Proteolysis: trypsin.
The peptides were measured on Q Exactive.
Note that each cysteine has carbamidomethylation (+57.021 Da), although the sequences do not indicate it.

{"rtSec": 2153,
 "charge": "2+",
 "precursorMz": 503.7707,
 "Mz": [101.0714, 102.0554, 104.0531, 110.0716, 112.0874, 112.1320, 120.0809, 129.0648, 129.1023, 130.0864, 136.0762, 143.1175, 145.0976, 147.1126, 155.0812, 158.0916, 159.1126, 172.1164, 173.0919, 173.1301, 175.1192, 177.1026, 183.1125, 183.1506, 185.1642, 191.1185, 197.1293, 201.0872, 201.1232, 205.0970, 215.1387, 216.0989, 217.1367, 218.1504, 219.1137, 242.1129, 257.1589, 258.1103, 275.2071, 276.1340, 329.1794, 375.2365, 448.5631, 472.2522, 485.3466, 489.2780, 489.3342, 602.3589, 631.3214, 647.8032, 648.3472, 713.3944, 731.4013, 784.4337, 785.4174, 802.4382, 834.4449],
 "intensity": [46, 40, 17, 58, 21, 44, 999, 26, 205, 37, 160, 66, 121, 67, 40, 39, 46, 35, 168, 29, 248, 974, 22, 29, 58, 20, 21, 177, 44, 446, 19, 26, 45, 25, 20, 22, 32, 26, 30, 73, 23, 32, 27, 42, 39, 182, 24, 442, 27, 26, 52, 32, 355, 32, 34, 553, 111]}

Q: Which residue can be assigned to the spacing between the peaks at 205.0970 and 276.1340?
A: The gap amounts to 71.0370; the matching residue is alanine (A) at residue mass 71.0371.

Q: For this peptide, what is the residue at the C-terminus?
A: Arginine [R].

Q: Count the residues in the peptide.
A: Residue count: 9.

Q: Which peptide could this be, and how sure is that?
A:
1. GFAELNTVR (high, 99%)

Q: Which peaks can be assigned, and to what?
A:
102.0554: imm(E)
112.0874: imm(R-NH3)
120.0809: imm(F)
158.0916: y1-NH3
173.0919: int AE-CO
173.1301: int TV-CO
175.1192: y1
177.1026: a2
183.1125: int TV-H2O
191.1185: int FA-CO
201.0872: int AE
201.1232: int TV
205.0970: b2
216.0989: int NT
219.1137: int FA
257.1589: y2-NH3
276.1340: b3
329.1794: int LNT
375.2365: y3
472.2522: y4-NH3
489.2780: y4
602.3589: y5
713.3944: y6-H2O
731.4013: y6
784.4337: y7-H2O
785.4174: y7-NH3
802.4382: y7

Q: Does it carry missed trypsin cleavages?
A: There are none.

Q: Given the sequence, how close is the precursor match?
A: The expected m/z is 503.7694, making the error +2.5 ppm.

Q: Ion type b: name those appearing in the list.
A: b2 and b3.

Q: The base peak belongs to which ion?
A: The annotation at m/z 120.0809 is imm(F), which stands for the immonium ion of phenylalanine.